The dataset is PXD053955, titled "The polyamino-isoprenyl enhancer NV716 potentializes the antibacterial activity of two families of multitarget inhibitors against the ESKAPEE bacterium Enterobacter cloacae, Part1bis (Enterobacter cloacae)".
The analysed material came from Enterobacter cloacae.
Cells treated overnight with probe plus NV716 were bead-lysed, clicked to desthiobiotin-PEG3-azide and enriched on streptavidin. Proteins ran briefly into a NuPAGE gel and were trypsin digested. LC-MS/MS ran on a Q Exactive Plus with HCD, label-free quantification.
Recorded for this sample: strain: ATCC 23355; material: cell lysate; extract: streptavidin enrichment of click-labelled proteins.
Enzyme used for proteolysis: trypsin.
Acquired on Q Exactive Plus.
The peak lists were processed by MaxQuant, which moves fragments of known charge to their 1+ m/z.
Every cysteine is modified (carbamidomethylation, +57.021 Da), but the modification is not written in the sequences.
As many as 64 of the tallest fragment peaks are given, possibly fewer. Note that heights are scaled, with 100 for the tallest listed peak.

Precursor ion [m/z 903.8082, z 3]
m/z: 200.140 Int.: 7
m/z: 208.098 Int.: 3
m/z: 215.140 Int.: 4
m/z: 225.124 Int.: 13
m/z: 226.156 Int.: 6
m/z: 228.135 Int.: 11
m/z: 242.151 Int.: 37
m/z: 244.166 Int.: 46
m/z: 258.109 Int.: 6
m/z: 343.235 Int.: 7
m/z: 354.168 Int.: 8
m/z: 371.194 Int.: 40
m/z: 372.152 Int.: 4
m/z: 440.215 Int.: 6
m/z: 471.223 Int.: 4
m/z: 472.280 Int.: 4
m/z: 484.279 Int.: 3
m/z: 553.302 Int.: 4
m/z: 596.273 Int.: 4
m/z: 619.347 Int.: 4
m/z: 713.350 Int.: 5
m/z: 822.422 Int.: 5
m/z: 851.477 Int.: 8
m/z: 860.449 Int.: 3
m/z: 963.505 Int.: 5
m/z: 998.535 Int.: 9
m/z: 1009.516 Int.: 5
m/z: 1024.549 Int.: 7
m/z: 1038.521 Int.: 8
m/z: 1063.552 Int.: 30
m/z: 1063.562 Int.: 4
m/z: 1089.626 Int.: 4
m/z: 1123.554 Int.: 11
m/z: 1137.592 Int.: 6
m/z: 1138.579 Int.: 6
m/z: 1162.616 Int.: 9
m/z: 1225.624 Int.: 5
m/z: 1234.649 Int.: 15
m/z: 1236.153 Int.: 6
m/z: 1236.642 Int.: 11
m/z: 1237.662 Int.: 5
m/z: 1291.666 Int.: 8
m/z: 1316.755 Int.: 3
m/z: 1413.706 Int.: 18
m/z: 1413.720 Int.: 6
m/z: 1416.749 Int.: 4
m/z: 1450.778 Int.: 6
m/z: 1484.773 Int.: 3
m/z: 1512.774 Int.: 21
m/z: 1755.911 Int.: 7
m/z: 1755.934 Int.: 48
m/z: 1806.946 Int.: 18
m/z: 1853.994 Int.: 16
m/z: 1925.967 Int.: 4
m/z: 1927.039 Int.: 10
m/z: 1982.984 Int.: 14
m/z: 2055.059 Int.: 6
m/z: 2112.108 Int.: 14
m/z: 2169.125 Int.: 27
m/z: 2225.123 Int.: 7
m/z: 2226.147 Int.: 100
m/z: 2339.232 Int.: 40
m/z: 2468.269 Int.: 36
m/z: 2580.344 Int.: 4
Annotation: 244.166 y2 +PK | 343.235 y3 +V | 472.280 y4 +E | 619.347 y5 +F | 1416.749 y12 | 1755.934 y15 +PLE | 2112.108 y19 | 2169.125 y20 +G | 2226.147 y21 +G | 2339.232 y22 +L | 2468.269 y23 +E | 1234.649 y23^2 | 242.151 b2 +LQ | 371.194 b3 +E | 484.279 b4 +L | 226.156 y2-18 | 225.124 b2-17 | 354.168 b3-17 | 200.140 internal NI-28 | 228.135 internal NI | 258.109 internal QE
Match: LQELGGGEAVPLEGREENIVFEVPK
Estimated probability: 0.99
Runners-up: none
Modified residues: none; Formula: C120H193N31O40; Monoisotopic mass: 2708.4021 Da; Source protein: 4-hydroxy-3-methylbut-2-enyl diphosphate reductase (ispH, A0A7H8U993); Taxon: Enterobacter cloacae; Precursor neutral mass: 2708.403 Da; Stretches of unproven order: L1-Q2, G7-V10, P11-E13, G14-V20, P24-K25